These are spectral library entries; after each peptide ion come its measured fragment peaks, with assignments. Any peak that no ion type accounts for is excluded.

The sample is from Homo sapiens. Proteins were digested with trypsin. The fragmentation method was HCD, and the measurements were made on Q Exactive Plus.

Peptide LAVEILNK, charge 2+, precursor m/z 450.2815
129.102 33 y_1-H2O
130.086 8 y_1-NH3
143.118 20 internal-AV-CO
147.113 15 y_1
157.133 100 a_2
171.112 12 internal-AV
185.128 70 b_2
199.180 8 internal-IL-CO
201.123 17 internal-VE-CO
215.139 11 internal-EI-CO
227.175 7 internal-IL
228.133 5 internal-LN
229.117 37 internal-VE
243.135 9 internal-EI
244.128 11 y_2-NH3
261.155 60 y_2
284.196 3 b_3
300.155 18 internal-AVE
342.202 31 internal-VEI
357.211 9 y_3-NH3
374.239 37 y_3
413.236 16 b_4
455.289 3 internal-VEIL
487.323 38 y_4
598.354 8 y_5-H2O
616.366 38 y_5
715.433 57 y_6
786.470 37 y_7
How sure: very high, 99%

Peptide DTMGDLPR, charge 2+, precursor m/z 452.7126
104.053 55 immonium M
158.092 5 y_1-NH3
175.119 29 y_1
189.087 55 a_2
199.071 14 b_2-H2O
201.123 18 internal-DL-CO
217.082 29 b_2
229.118 8 internal-DL
255.145 30 y_2-NH3
272.171 24 y_2
304.095 5 internal-MGD
385.255 66 y_3
500.281 14 y_4
557.304 100 y_5
688.343 72 y_6
How sure: very high, 99%

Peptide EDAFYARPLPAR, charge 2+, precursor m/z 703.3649
102.056 1 a_1
112.087 4 immonium R-NH3
120.081 16 immonium F
136.076 11 immonium Y
157.108 1 y_1-H2O
158.092 2 y_1-NH3
169.097 2 internal-PA
175.119 38 y_1
219.113 2 internal-AF
227.066 3 b_2-H2O
245.077 9 b_2
298.103 2 b_3-H2O
316.113 12 b_3
326.182 12 y_3-NH3
343.207 6 y_3
435.186 2 a_4
445.169 2 b_4-H2O
463.181 2 b_4
472.276 2 y_8++
553.346 21 y_5
581.330 100 y_10++
638.846 11 y_11++
692.419 6 y_6-NH3
694.357 18 parent-H2O++
763.455 11 y_7-NH3
853.382 4 b_7
926.521 14 y_8-NH3
1035.518 2 a_9
1063.518 5 b_9
1073.589 5 y_9-NH3
1144.619 2 y_10-NH3
1231.616 8 b_11
How sure: very high, 99%

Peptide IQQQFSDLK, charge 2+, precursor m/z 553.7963
101.071 46 immonium Q
120.081 76 immonium F
129.102 67 y_1-H2O
130.086 49 y_1-NH3
147.113 76 y_1
214.155 18 a_2
224.139 13 b_2-H2O
225.123 55 b_2-NH3
242.150 95 b_2
257.123 31 internal-QQ
260.196 100 y_2
350.134 16 internal-FSD
353.180 13 b_3-NH3
375.226 21 y_3
462.255 53 y_4
488.248 51 y_8-H2O++
609.325 58 y_5
720.357 32 y_6-NH3
737.382 31 y_6
847.432 38 y_7-H2O
848.414 70 y_7-NH3
865.440 73 y_7
976.472 43 y_8-NH3
993.504 15 y_8
How sure: very high, 99%

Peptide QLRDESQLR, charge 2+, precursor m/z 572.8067
101.071 8 a_1
112.087 12 immonium R-NH3
157.108 14 y_1-H2O
158.092 8 y_1-NH3
175.119 54 y_1
271.176 8 y_2-NH3
398.249 5 b_3
496.252 4 b_4-NH3
503.292 14 y_4
513.277 51 b_4
563.804 12 parent-H2O++
564.294 100 parent-NH3++
614.322 5 y_5-H2O
632.333 43 y_5
642.321 10 b_5
747.356 16 y_6
840.380 10 b_7-NH3
857.410 22 b_7
942.501 16 a_8
970.490 10 b_8
How sure: very high, 99%